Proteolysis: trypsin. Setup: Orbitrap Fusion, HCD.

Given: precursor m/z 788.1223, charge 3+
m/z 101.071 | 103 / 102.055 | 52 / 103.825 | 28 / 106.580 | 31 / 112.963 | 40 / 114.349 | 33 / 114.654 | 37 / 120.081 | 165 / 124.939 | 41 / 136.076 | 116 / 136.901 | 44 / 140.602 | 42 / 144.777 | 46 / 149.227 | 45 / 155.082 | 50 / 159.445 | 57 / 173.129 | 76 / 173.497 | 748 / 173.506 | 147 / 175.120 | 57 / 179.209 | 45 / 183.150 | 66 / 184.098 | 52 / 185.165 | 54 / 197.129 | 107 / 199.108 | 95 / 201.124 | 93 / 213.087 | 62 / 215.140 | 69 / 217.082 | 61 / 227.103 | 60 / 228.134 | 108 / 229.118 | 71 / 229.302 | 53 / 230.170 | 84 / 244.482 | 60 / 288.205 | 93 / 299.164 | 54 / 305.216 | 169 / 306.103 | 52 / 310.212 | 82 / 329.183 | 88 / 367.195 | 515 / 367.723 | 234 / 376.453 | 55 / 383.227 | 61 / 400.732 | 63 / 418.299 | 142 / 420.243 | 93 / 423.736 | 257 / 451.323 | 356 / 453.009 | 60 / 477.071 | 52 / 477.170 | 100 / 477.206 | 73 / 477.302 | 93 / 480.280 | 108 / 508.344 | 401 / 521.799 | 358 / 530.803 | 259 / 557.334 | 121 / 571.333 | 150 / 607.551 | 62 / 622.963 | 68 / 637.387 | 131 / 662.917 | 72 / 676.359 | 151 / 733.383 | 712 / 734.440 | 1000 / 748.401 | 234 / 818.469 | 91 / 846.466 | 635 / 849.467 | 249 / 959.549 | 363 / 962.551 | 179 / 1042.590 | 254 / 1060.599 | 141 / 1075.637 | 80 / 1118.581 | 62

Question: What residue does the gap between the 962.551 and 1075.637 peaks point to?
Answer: Observed 113.086, residue mass 113.084, matched to leucine or isoleucine (L/I).

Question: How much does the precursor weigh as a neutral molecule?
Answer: M = (m/z − 1.00728) × 3 = 2361.345 Da.

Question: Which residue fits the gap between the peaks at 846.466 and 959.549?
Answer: Difference 113.083, in line with leucine or isoleucine (L/I) (residue mass 113.084).

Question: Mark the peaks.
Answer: 451.323 -> y1, 508.344 -> y2, 637.387 -> y3, 734.440 -> y4, 367.723 -> y4²⁺, 849.467 -> y5, 962.551 -> y6, 1075.637 -> y7, 420.243 -> b1, 676.359 -> b4, 733.383 -> b5, 846.466 -> b6, 959.549 -> b7, 1060.599 -> b8, 1042.590 -> b8-H2O, 818.469 -> a6, 173.129 -> int. TV-CO, 197.129 -> int. LT-H2O, 199.108 -> int. PE-CO, 201.124 -> int. TV, 213.087 -> int. DP, 215.140 -> int. LT, 227.103 -> int. PE, 228.134 -> int. VQ, 229.118 -> int. LD, 329.183 -> int. TVQ, 101.071 -> imm Q, 102.055 -> imm E, 305.216 -> tag ion

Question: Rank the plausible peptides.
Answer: [+304.2071]-DAGQGLLTVQILDPEGK[+304.2071], 0.99

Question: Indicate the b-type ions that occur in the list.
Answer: b1, b4, b5, b6, b7 and b8.

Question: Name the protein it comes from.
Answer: Filamin-C (Flnc, Q8VHX6), residues 1569 to 1585.

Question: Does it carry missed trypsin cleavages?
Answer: There are none.